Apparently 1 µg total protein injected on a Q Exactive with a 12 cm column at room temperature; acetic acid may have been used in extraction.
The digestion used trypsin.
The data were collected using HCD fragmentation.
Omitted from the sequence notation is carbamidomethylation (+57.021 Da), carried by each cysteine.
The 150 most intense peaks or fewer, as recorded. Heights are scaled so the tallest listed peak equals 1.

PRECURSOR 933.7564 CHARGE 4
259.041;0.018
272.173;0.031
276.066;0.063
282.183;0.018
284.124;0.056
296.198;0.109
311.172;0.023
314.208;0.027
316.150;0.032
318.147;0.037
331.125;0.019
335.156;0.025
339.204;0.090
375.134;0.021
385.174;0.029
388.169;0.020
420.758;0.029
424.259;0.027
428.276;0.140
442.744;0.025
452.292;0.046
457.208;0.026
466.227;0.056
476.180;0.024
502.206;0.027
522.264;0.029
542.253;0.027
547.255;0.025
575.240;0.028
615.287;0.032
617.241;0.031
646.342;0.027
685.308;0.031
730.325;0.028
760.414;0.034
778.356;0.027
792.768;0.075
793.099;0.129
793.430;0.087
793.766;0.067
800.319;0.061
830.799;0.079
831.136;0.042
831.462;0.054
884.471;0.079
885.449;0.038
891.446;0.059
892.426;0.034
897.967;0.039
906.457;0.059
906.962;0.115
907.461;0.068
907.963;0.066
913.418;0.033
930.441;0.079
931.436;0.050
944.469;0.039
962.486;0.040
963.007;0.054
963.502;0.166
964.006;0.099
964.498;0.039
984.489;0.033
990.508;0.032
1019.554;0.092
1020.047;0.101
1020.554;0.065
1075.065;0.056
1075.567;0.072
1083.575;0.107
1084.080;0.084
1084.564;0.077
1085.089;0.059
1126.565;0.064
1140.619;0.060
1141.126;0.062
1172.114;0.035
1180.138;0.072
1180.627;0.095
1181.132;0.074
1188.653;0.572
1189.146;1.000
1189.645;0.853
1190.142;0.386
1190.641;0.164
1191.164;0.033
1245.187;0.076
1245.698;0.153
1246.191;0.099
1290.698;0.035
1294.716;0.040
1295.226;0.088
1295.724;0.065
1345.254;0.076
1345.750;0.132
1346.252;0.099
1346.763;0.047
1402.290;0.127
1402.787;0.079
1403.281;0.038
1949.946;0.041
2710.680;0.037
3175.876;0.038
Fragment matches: 272.173 = y2, 296.198 = LTV-H2O internal, 314.208 = LTV internal, 316.150 = b3, 339.204 = PLQ internal, 375.134 = VDC internal, 428.276 = y3, 442.744 = y8 2+, 476.180 = b4, 502.206 = CVQN internal, 547.255 = a5, 575.240 = b5, 685.308 = b6-H2O, 760.414 = y20 3+, 792.768 = y21 3+, 793.099 = y21 3+ iso1, 793.430 = y21 3+ iso2, 793.766 = y21 3+ iso3, 800.319 = b7-NH3, 884.471 = y8, 897.967 = y16-NH3 2+, 906.457 = y16 2+, 906.962 = y16 2+ iso1, 907.461 = y16 2+ iso2, 907.963 = y16 2+ iso3, 913.418 = b8-NH3, 930.441 = b8, 931.436 = b8 iso1, 963.007 = y17 2+, 1019.554 = y18 2+, 1020.047 = y18 2+ iso1, 1020.554 = y18 2+ iso2, 1075.065 = y19-NH3 2+, 1075.567 = y19-NH3 2+ iso1, 1083.575 = y19 2+, 1084.080 = y19 2+ iso1, 1126.565 = b10-H2O, 1180.138 = y21-NH3 2+, 1188.653 = y21 2+, 1189.146 = y21 2+ iso1, 1189.645 = y21 2+ iso2, 1190.142 = y21 2+ iso3, 1245.187 = y22 2+, 1245.698 = y22 2+ iso1, 1246.191 = y22 2+ iso2, 1294.716 = y23 2+, 1295.226 = y23 2+ iso1, 1295.724 = y23 2+ iso2, 1345.254 = y24 2+, 1345.750 = y24 2+ iso1, 1346.252 = y24 2+ iso2, 1346.763 = y24 2+ iso3
Suggested sequence: TVDCVQNILTVIPLQLLSYHIAELNGANVDRPR
Match confidence: near certain
Mods: only the fixed ones
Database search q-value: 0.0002
Measured neutral mass: 3730.996 Da